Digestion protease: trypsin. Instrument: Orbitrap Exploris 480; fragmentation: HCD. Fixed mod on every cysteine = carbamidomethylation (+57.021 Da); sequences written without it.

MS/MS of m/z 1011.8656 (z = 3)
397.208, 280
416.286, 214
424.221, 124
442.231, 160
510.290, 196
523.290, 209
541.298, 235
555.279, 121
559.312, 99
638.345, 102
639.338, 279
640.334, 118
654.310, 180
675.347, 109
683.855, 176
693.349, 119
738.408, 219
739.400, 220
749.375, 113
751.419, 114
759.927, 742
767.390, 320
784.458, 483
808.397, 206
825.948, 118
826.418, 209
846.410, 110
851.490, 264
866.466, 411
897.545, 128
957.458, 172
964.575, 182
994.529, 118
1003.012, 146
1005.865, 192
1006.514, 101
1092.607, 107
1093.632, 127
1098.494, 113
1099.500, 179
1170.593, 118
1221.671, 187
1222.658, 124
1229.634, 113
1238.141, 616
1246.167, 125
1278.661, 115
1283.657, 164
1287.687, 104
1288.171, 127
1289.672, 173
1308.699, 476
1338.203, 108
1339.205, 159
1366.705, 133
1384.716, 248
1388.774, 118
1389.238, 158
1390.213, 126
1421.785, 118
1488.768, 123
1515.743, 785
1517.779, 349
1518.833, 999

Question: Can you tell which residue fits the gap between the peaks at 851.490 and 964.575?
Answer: Gap of 113.085 observed, consistent with residue mass 113.084 for leucine or isoleucine (L/I).

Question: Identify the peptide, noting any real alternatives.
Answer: GTVTTVPNREDLTMPISEQLIVELYSK (very strong)

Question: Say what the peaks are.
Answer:
| m/z | ion |
|---|---|
| 397.208 | y(3) |
| 510.290 | y(4) |
| 639.338 | y(5) |
| 738.408 | y(6) |
| 851.490 | y(7) |
| 964.575 | y(8) |
| 1221.671 | y(10) |
| 1308.699 | y(11) |
| 1421.785 | y(12) |
| 1518.833 | y(13) |
| 759.927 | y(13)^2 |
| 1238.141 | y(21)^2 |
| 1287.687 | y(22)^2 |
| 1338.203 | y(23)^2 |
| 1488.768 | y(26)^2 |
| 559.312 | b(6) |
| 1170.593 | b(11) |
| 1283.657 | b(12) |
| 1384.716 | b(13) |
| 1515.743 | b(14) |
| 751.419 | y(13)-17^2 |
| 1229.634 | y(21)-17^2 |
| 1278.661 | y(22)-18^2 |
| 442.231 | b(5)-18 |
| 541.298 | b(6)-18 |
| 638.345 | b(7)-18 |
| 1366.705 | b(13)-18 |
| 683.855 | b(13)-18^2 |
| 749.375 | b(14)-18^2 |
| 1005.865 | parent-18^3 |
| 555.279 | PISEQ internal |

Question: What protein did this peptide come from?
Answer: Small ribosomal subunit protein uS4A (rpsD1, Q1D749), residues 182 to 208.